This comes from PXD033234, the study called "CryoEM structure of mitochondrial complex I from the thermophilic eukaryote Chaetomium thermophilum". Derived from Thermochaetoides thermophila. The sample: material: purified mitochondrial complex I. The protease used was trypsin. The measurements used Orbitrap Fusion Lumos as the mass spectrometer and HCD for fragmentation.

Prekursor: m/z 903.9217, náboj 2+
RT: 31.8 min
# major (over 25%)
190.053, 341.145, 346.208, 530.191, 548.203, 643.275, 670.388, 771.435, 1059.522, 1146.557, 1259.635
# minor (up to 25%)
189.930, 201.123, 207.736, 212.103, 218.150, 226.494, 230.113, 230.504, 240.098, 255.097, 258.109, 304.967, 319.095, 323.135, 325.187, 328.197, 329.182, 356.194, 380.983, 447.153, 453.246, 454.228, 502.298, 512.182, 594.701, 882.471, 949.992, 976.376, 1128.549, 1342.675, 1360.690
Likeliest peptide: (ac)-M(ox)EQTLSC(cam)QTPAGVQAK - 0.99
Mods: acetylation on the N-terminus, oxidation on M1 and carbamidomethylation on C7
Calculated monoisotopic mass: 1805.8288 Da
Intensity explained: 85%
Bond coverage: 11 of 15
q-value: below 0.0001
Organism: Chaetomium thermophilum
Annotation: 218.150 (y2); 346.208 (y3); 502.298 (y5); 670.388 (y7); 771.435 (y8); 1059.522 (y10); 1146.557 (y11); 1259.635 (y12); 1360.690 (y13); 190.053 (b1); 319.095 (b2); 447.153 (b3); 548.203 (b4); 201.123 (y2-NH3); 328.197 (y3-H2O); 329.182 (y3-NH3); 882.471 (y9-NH3); 1128.549 (y11-H2O); 1342.675 (y13-H2O); 255.097 (b2-CH4SO); 530.191 (b4-H2O); 643.275 (b5-H2O); 212.103 (internal QT-H2O); 230.113 (internal QT); 240.098 (internal EQ-H2O); 258.109 (internal EQ); 325.187 (internal PAGV); 356.194 (internal AGVQ); 453.246 (internal PAGVQ)